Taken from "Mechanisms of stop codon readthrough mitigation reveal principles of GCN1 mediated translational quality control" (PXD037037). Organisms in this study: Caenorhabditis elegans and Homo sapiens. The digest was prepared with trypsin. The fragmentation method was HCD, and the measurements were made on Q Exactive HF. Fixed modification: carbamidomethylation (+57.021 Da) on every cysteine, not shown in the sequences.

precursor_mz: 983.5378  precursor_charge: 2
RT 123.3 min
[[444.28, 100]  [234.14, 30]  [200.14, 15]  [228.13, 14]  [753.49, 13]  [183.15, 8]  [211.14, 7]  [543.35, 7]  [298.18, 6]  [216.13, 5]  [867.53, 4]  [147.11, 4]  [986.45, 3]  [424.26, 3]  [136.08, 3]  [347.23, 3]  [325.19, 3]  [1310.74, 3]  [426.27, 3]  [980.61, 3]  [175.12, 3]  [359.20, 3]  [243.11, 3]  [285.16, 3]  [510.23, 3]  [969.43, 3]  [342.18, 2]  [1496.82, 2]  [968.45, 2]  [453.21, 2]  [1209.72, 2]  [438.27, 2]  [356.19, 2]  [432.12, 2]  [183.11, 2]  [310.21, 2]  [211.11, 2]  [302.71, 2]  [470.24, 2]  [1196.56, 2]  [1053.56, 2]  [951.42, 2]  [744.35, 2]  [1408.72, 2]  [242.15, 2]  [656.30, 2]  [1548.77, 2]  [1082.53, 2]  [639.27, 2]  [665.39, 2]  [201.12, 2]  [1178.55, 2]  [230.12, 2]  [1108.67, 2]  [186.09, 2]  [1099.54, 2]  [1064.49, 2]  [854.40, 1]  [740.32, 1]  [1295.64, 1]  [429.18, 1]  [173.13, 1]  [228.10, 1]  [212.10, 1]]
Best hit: NLGGQGETTQLNPLVPISK
Assignment confidence: secure
Not ruled out: none found
Mods: none | Calculated monoisotopic mass: 1965.0531 Da | Error: +4.0 ppm | Share of listed intensity explained: 88% | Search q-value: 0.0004 | From protein: MICOS complex subunit MIC60-2 (immt-2, Q9XXN2) | Residues: 232-250 | Protein's organism: Caenorhabditis elegans | Neutral mass: 1965.061 Da | Termini: one end was not made by the enzyme | Order taken from the database: N1-L2, G6-E7, P13-L14
Peaks accounted for: 147.11 -> y1, 173.13 -> internal IS-CO, 183.11 -> internal IS-H2O, 183.15 -> internal PL-CO, 186.09 -> internal GQ, 200.14 -> a2, 201.12 -> internal IS, 211.11 -> b2-NH3, 211.14 -> internal PL, 212.10 -> internal NP, 216.13 -> y2-H2O, 228.13 -> b2, 230.12 -> internal TQ, 234.14 -> y2, 242.15 -> internal QL, 243.11 -> internal GGQ, 285.16 -> b3, 298.18 -> internal PIS, 310.21 -> internal PLV, 325.19 -> internal LNP, 342.18 -> b4, 347.23 -> y3, 356.19 -> internal QLN, 424.26 -> internal NPLV, 426.27 -> y4-H2O, 438.27 -> internal LNPL, 444.28 -> y4, 453.21 -> b5-NH3, 470.24 -> b5, 510.23 -> b6-NH3, 543.35 -> y5, 639.27 -> b7-NH3, 656.30 -> b7, 740.32 -> b8-NH3, 753.49 -> y7, 867.53 -> y8, 968.45 -> b10-H2O, 969.43 -> b10-NH3, 980.61 -> y9, 986.45 -> b10, 1099.54 -> b11, 1108.67 -> y10, 1196.56 -> b12-NH3, 1209.72 -> y11, 1496.82 -> y14